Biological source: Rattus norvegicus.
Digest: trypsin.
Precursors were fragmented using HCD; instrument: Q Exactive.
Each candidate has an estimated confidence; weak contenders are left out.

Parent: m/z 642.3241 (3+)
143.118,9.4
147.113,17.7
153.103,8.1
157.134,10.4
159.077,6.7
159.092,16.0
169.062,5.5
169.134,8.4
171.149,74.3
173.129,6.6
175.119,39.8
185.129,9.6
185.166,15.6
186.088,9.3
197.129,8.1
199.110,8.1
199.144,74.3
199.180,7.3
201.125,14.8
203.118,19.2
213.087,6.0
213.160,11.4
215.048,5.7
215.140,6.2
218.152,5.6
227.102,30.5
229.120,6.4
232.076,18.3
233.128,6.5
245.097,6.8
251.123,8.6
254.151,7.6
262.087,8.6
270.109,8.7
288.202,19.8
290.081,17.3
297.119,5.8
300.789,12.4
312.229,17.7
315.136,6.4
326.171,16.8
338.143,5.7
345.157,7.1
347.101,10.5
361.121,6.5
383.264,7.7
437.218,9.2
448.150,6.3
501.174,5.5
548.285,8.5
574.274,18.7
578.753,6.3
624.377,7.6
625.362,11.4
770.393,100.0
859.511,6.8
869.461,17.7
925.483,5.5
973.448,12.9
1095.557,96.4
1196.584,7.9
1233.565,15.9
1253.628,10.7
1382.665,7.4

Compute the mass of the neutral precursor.
1923.950 Da, from (m/z − 1.00728) × 3.

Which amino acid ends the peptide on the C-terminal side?
The residue is arginine (R).

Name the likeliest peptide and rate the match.
1. VVIAC[Carbamidomethyl]EGTPEVPVHFDR: almost certain, 99%

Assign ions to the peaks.
157.13  internal IA-CO
159.08  internal GT
169.13  internal VP-CO
171.15  a2
175.12  y1
185.13  internal IA
185.17  internal VI-CO
197.13  internal VP
199.14  b2
201.13  internal EV-CO
213.16  internal VI
227.10  internal PE
229.12  internal EV
232.08  internal AC[Carbamidomethyl]
262.09  internal C[Carbamidomethyl]E-CO
290.08  internal C[Carbamidomethyl]E
312.23  b3
326.17  internal PEV
345.16  internal IAC[Carbamidomethyl]
347.10  internal C[Carbamidomethyl]EG
383.26  b4
437.22  y3
448.15  internal C[Carbamidomethyl]EGT
548.29  y9++
574.27  y4
770.39  y6
869.46  y7
1095.56  y9
1253.63  y11
1382.67  y12

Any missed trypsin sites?
The peptide contains none.

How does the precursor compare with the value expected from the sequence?
The theoretical value, m/z 642.3244, yields a relative error of -0.4 ppm.

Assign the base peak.
The annotation at m/z 770.393 is y6, which stands for the last 6 residues (PVHFDR), charge 1+.

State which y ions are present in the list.
y1, y3, y4, y6, y7, y9, y11 and y12.